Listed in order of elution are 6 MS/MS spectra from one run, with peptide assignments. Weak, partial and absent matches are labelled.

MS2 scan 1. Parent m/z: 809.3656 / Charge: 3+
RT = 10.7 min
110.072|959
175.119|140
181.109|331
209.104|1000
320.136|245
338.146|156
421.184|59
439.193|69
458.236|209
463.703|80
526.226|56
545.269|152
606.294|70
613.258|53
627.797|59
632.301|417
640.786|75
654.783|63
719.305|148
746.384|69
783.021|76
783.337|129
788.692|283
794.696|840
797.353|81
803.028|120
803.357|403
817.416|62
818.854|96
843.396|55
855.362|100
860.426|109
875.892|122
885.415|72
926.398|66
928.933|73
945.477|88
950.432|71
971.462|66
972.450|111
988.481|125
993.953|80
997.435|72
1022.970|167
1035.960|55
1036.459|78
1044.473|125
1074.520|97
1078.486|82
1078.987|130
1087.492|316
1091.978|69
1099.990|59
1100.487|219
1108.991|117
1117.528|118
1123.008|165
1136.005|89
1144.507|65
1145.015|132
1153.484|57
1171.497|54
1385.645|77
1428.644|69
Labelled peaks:
175.119 → y1
458.236 → y4
545.269 → y5
632.301 → y6
988.481 → y9
1117.528 → y10
627.797 → y11++
1428.644 → y13
950.432 → y19++
993.953 → y20++
1044.473 → y21++
1108.991 → y22++
1144.507 → y23++
209.104 → b2
338.146 → b3
439.193 → b4
526.226 → b5
613.258 → b6
855.362 → b9
926.398 → b10
463.703 → b10++
997.435 → b11
1171.497 → b13
654.783 → b14++
719.305 → b15++
971.462 → y9-NH3
1035.960 → y21-NH3++
1099.990 → y22-H2O++
1136.005 → y23-NH3++
320.136 → b3-H2O
421.184 → b4-H2O
1153.484 → b13-H2O
181.109 → a2
803.028 → prec-H2O+++
803.357 → prec-NH3+++
110.072 → imm. H
1036.459 → y21-NH3++ iso1
1100.487 → y22-H2O++ iso1
1145.015 → y23++ iso1
Peptide matches: {"HAETSSGGQAASSHEQ(deam)ARSSPGER picked at isotope +1": "90%"}

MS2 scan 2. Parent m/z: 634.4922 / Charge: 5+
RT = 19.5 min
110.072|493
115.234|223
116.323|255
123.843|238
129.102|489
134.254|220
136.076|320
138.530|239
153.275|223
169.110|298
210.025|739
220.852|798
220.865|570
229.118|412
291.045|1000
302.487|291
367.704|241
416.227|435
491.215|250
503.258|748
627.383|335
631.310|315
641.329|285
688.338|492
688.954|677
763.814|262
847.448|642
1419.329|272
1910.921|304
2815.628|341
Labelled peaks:
416.227 → y4
503.258 → y5
631.310 → y6
688.338 → y7
763.814 → b14++
110.072 → imm. H
Peptide matches: {"HSGSHHHEASSWADSSRHSLVGQ(deam)GQSSGPR picked at isotope +2": "50%", "HSGSHHHEASSWADSSRHSLVGQGQSSGPR picked at isotope +3": "5%"}
The 1 Da shift has two readings: isotope or deamidation.

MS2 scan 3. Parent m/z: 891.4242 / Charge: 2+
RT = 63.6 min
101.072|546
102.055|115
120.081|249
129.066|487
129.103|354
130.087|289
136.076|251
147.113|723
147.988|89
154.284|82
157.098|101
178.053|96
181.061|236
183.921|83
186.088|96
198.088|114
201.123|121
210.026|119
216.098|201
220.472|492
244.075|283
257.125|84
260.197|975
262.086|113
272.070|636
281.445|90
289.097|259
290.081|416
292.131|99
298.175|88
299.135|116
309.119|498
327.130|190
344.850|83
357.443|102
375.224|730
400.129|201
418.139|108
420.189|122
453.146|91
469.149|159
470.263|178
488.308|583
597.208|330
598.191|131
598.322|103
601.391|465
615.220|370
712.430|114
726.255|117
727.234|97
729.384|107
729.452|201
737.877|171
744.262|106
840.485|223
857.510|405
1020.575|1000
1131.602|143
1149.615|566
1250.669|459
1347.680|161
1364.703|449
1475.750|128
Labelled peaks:
147.113 → y1
260.197 → y2
375.224 → y3
488.308 → y4
601.391 → y5
729.452 → y6
857.510 → y7
1020.575 → y8
1149.615 → y9
1250.669 → y10
1364.703 → y11
290.081 → b2
418.139 → b3
129.103 → y1-H2O
130.087 → y1-NH3
712.430 → y6-NH3
840.485 → y7-NH3
1131.602 → y9-H2O
1347.680 → y11-NH3
1475.750 → y12-NH3
737.877 → y12-H2O++
272.070 → b2-H2O
400.129 → b3-H2O
615.220 → b5-H2O
744.262 → b6-H2O
102.055 → a1
262.086 → a2
198.088 → NT-H2O internal
216.098 → NT internal
257.125 → QQ internal
289.097 → C(cam)Q internal
292.131 → YQ internal
420.189 → YQQ internal
470.263 → QLLD internal
101.072 → imm. Q
136.076 → imm. Y
Peptide matches: {"EC(cam)QNTEYQQLLDIK": "99%"}

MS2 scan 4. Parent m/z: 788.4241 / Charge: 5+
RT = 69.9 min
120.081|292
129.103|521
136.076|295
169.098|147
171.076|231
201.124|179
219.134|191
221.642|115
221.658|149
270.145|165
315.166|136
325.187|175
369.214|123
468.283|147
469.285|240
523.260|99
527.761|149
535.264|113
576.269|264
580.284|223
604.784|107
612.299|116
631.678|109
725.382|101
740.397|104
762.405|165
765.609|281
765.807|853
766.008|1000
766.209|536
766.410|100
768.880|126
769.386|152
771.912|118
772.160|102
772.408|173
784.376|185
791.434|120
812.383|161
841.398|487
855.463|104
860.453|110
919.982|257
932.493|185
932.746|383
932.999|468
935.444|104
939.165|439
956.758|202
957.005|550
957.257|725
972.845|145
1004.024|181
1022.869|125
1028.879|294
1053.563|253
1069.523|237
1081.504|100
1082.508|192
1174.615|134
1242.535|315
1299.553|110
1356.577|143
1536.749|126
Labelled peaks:
812.383 → y7
1069.523 → y9
535.264 → y9++
1536.749 → y13
768.880 → y13++
1004.024 → y17++
1053.563 → y18++
740.397 → y19+++
1174.615 → y20++
939.165 → y24+++
972.845 → y25+++
1028.879 → y27+++
765.609 → y35^5
325.187 → b4
725.382 → b8
129.103 → y1-H2O
957.005 → b19-H2O++
270.145 → PAT internal
315.166 → GGLS internal
136.076 → imm. Y
765.807 → y35^5 iso1
766.008 → y35^5 iso2
766.209 → y35^5 iso3
769.386 → y13++ iso1
Peptide matches: {"IPGGLSEAKPATPEIQEIVDKVKPQLEEKTNETYGK picked at isotope +1": "90%"}

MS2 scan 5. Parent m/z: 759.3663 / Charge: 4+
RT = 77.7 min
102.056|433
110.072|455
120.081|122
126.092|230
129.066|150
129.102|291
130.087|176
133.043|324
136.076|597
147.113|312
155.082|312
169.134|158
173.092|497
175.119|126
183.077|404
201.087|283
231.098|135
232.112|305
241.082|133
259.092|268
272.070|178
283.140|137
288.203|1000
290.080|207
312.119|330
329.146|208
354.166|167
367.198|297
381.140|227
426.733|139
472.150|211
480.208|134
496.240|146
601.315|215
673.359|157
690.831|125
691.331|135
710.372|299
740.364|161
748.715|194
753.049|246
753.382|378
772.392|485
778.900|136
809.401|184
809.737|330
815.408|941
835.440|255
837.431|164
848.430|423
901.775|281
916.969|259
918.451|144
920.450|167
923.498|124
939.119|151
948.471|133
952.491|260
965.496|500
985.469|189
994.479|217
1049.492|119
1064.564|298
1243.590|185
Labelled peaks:
147.113 → y1
367.198 → y3
496.240 → y4
837.431 → y7
965.496 → y8
1064.564 → y9
601.315 → y10++
710.372 → y19+++
748.715 → y20+++
772.392 → y21+++
815.408 → y22+++
848.430 → y23+++
901.775 → y24+++
201.087 → b2
129.102 → y1-H2O
130.087 → y1-NH3
948.471 → y8-NH3
183.077 → b2-H2O
312.119 → b3-H2O
472.150 → b4-H2O
102.056 → a1
173.092 → a2
272.070 → EC(cam)-H2O internal
290.080 → EC(cam) internal
110.072 → imm. H
133.043 → imm. C(cam)
136.076 → imm. Y
Peptide matches: {"EAEC(cam)VEADSGRLASELNHVQEVLEGYK picked at isotope +2": "98%"}

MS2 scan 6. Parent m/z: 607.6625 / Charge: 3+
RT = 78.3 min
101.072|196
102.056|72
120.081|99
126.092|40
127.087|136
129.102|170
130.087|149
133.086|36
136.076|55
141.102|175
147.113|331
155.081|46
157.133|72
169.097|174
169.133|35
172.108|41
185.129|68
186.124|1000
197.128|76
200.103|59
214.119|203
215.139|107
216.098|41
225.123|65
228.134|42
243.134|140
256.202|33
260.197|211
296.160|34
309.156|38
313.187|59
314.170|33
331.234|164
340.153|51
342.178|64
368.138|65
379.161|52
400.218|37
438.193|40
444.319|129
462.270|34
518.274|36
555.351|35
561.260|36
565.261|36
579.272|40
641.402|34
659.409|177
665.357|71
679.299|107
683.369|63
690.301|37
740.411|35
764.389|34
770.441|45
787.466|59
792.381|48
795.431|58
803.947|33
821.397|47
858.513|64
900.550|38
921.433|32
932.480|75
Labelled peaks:
147.113 → y1
260.197 → y2
331.234 → y3
444.319 → y4
659.409 → y6
787.466 → y7
900.550 → y8
740.411 → y13++
214.119 → b2
342.178 → b3
679.299 → b6
792.381 → b7
921.433 → b8
129.102 → y1-H2O
130.087 → y1-NH3
555.351 → y5-NH3
641.402 → y6-H2O
770.441 → y7-NH3
795.431 → y14-H2O++
186.124 → a2
764.389 → a7
157.133 → AL-CO internal
172.108 → QA-CO internal
185.129 → AL internal
200.103 → QA internal
215.139 → IE-CO internal
216.098 → QS internal
225.123 → IE-H2O internal
228.134 → VQ internal
243.134 → IE internal
313.187 → QAL internal
400.218 → SQLA internal
101.072 → imm. Q
102.056 → imm. E
Peptide matches: {"NVQALEIELQSQLALK with an aluminium ion in place of three protons (+23.958 Da) (unlocalised)": "90%"}

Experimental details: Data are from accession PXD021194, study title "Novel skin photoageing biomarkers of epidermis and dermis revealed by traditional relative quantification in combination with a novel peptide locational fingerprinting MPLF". Species: Homo sapiens. Sample conditions: material: skin epidermis. The digesting enzyme was trypsin. The peptide ions were fragmented by HCD; the mass spectrometer was Q Exactive.